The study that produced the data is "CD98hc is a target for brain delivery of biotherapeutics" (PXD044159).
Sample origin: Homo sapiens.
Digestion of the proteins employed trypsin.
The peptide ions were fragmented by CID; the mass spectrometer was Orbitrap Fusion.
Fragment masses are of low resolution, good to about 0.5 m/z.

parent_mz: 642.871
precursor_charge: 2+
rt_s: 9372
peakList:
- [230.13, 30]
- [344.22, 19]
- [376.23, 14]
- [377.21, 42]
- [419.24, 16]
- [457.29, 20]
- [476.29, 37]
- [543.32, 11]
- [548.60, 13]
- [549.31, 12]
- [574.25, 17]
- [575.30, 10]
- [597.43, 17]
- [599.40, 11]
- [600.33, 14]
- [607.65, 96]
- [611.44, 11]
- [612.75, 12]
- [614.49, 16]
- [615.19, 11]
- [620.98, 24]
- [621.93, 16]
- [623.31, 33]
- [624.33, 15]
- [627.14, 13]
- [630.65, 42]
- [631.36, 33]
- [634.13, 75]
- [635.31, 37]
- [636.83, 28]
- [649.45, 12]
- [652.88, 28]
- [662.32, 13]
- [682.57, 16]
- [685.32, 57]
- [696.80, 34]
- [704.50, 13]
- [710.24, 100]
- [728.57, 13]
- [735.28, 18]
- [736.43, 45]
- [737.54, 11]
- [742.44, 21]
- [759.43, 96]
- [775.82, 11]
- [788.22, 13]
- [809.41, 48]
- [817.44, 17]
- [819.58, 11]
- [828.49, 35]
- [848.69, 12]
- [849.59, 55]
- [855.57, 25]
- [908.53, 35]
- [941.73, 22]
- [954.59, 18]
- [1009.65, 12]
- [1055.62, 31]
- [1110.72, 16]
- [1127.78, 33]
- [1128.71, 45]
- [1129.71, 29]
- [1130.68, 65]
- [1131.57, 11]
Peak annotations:
549.31  y4
662.32  y5 +L
809.41  y6 +F
908.53  y7 +V
377.21  b1 +(tmt)-F
476.29  b2 +V
623.31  b3 +F
736.43  b4 +L
849.59  b5 +L
1009.65  b6 +C(cam)
1110.72  b7 +T
634.13  p-H2O²⁺
624.33  b3 isotope
737.54  b4 isotope
Best hit: (tmt)-FVFLLC(cam)TR (99%)
Molecular formula: C58[13C]4H98N13[15N]O13S; Theoretical neutral mass: 1283.7263 Da; Precursor neutral mass: 1283.727 Da; Residues whose order the peaks leave open: none